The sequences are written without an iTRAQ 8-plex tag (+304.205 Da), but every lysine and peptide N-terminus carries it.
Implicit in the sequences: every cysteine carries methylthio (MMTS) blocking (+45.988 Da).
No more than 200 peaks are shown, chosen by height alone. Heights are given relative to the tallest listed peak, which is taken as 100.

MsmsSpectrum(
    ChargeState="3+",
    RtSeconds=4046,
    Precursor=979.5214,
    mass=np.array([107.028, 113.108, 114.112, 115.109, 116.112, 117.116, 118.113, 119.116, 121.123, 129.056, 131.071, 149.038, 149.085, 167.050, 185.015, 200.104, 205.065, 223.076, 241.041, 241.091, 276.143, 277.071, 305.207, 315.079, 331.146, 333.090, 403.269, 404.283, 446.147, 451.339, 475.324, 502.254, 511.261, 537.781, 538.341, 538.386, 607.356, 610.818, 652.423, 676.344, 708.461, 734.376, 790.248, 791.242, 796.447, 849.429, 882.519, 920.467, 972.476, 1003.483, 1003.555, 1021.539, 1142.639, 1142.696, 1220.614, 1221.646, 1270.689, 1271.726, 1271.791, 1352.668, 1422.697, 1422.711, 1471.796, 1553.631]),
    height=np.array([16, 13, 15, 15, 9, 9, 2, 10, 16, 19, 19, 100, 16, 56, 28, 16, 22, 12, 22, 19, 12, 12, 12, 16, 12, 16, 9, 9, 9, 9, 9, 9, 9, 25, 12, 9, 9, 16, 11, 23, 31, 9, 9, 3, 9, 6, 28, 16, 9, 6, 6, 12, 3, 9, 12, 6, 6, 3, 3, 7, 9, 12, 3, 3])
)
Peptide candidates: {"VAMQDATAQMAMLQFISSGLSK": 0.90}
Modified residues: only the fixed ones; Formula: C113[13C]14H214N32[15N]2O38S3; Calculated monoisotopic mass: 2935.5431 Da; Mass error: -0.2 ppm; Backbone bonds with an ion: 10 of 21; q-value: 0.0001; Source protein: Aconitate hydratase, mitochondrial (ACO2, Q99798); Protein positions: 96-117
Ion assignments:
113.108 reporter
114.112 reporter
115.109 reporter
116.112 reporter
117.116 reporter
118.113 reporter
119.116 reporter
121.123 reporter
404.283 b1
475.324 b2
538.341 y2
708.461 y4
849.429 b5
882.519 y6
920.467 b6
1021.539 b7
1220.614 b9
1422.697 b11

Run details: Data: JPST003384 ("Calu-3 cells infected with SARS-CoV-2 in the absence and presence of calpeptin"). Sample species: Homo sapiens. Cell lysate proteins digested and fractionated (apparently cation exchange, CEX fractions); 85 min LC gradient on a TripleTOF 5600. Recorded for this sample: strain: Calu-3; material: cells. The peptides come from proteins digested with trypsin. Which instrument? TripleTOF 5600.